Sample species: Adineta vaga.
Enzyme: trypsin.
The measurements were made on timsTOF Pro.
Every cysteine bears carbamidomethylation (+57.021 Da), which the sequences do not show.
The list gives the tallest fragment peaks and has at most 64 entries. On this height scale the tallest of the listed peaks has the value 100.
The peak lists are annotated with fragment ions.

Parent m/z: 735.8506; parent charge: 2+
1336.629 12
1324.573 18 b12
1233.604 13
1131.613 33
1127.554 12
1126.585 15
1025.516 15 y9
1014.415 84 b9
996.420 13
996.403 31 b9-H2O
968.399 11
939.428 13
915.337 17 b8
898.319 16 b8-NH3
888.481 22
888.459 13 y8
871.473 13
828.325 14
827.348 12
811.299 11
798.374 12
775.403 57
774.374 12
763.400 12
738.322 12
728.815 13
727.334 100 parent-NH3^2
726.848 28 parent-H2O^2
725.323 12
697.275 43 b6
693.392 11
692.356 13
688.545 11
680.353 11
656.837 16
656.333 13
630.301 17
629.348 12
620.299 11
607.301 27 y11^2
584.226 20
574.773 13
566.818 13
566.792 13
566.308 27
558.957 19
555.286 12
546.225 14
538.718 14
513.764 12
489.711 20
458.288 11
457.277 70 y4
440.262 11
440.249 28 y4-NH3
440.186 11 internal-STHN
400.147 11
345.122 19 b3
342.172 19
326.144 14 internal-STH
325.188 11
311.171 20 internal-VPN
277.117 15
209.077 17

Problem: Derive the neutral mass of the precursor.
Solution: First m/z − 1.00728, then × 2: 1469.687 Da.

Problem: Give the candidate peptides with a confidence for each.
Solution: CPSTHNMSVPNVK
Confidence: very high, 99%
Other candidates: none in contention